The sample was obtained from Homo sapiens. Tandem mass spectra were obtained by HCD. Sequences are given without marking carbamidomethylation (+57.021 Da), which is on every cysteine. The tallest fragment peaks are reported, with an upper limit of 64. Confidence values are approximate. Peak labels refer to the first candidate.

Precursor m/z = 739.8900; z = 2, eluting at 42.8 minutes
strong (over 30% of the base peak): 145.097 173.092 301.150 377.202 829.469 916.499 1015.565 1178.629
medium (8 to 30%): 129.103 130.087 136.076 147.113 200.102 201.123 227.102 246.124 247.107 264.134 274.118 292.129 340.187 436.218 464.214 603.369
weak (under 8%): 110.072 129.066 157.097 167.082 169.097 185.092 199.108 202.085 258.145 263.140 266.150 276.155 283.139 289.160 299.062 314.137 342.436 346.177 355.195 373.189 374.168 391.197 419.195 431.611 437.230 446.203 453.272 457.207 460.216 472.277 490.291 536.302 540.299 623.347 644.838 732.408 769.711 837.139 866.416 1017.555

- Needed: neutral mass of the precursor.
  The value is 1477.765 Da, the product of (m/z − 1.00728) and 2.

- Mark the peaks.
  916.499  y8
829.469  y7
1015.565  y9
145.097  a2
173.092  b2
301.150  b3
1178.629  y10
377.202  y3
136.076  imm(Y)
464.214  b4
264.134  internal-QY-CO
603.369  y5
200.102  internal-AQ
129.103  y1-H2O
147.113  y1
292.129  internal-QY
340.187  internal-PEL
227.102  internal-PE
436.218  a4
130.087  y1-NH3
391.197  internal-QYV
258.145  y2-H2O
490.291  y4
185.092  internal-SP
283.139  b3-H2O
453.272  internal-PELL
263.140  internal-YV
644.838  y11-H2O++
314.137  internal-SPE
157.097  internal-SP-CO
446.203  b4-H2O
732.408  y6
276.155  y2
167.082  internal-SP-H2O
472.277  y4-H2O
199.108  internal-PE-CO

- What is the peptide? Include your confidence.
  TAQYVSPELLTEK (near certain)

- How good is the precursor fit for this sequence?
  The calculated m/z equals 739.8905; accordingly, the error equals -0.7 ppm.

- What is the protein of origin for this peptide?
  3-phosphoinositide-dependent protein kinase 1 (PDPK1, O15530), residues 245 to 257; it is shared, with other genes numbering 1.

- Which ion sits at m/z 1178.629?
  m/z 1178.629, ion y10, the last 10 residues (YVSPELLTEK), charge 1+.

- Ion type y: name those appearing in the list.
  y1, y2, y3, y4, y5, y6, y7, y8, y9 and y10.